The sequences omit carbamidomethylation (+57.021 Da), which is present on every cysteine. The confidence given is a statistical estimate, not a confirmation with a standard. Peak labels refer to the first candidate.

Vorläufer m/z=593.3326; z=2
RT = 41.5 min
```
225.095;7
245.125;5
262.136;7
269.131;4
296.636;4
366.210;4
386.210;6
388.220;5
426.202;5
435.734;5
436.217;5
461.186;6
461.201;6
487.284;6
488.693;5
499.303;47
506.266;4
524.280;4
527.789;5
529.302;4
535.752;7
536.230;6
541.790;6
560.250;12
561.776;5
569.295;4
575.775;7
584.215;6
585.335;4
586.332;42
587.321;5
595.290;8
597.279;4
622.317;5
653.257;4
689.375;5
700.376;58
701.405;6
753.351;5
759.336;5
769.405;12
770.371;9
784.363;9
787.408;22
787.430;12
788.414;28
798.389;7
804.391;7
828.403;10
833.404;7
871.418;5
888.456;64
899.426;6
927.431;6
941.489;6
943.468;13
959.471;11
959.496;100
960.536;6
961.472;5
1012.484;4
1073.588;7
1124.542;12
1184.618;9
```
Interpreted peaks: 499.303 -> y4 | 586.332 -> y5 | 700.376 -> y6 | 787.408 -> y7 | 888.456 -> y8 | 959.496 -> y9 | 769.405 -> y7-18 | 436.217 -> y8-17^2 | 941.489 -> y9-18 | 527.789 -> y10-18^2
Peptide: LLATSNSPQVR (prob. 0.99)
Modified residues: none
Calculated monoisotopic mass: 1184.6513 Da
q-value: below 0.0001
From protein: Pentatricopeptide repeat-containing protein 2, mitochondrial (ppr2, O60142)
Residues: 280-290
Species: Schizosaccharomyces pombe

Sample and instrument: Sample organism: Schizosaccharomyces pombe 927. Sample conditions: material: mitochondria; extract: anti-cMyc immunoprecipitate. The digestion used trypsin. Acquisition instrument: timsTOF Pro.